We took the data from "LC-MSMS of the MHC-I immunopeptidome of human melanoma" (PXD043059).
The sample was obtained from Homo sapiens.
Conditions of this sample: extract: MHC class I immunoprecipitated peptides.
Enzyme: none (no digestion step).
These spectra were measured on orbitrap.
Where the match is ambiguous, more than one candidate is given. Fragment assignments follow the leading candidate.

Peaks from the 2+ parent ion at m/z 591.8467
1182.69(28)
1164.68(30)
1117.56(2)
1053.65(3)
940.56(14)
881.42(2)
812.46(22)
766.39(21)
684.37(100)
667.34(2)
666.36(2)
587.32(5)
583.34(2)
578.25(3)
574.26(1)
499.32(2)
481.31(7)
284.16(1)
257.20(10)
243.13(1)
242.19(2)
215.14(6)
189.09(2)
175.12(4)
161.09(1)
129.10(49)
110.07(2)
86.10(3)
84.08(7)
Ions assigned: [(84.08, "imm(K-NH3)"), (86.10, "imm(L/I)"), (175.12, "y1"), (215.14, "a2"), (242.19, "IK internal"), (243.13, "b2"), (257.20, "KK internal"), (284.16, "PVS internal"), (481.31, "b4-H2O"), (499.32, "b4"), (583.34, "prec-NH3^2"), (587.32, "y5"), (666.36, "y6-H2O"), (667.34, "y6-NH3"), (684.37, "y6"), (812.46, "y7"), (940.56, "y8"), (1053.65, "y9"), (1182.69, "prec")]
ID: EIKKPPVSER
Certainty: 0.99
Mods: none; Elemental formula: C52H91N15O16; Monoisotopic mass: 1181.6768 Da; Precursor mass error: +1.7 ppm; Intensity explained: 66%; Neutral mass: 1181.679 Da; Order taken from the database: P6-E9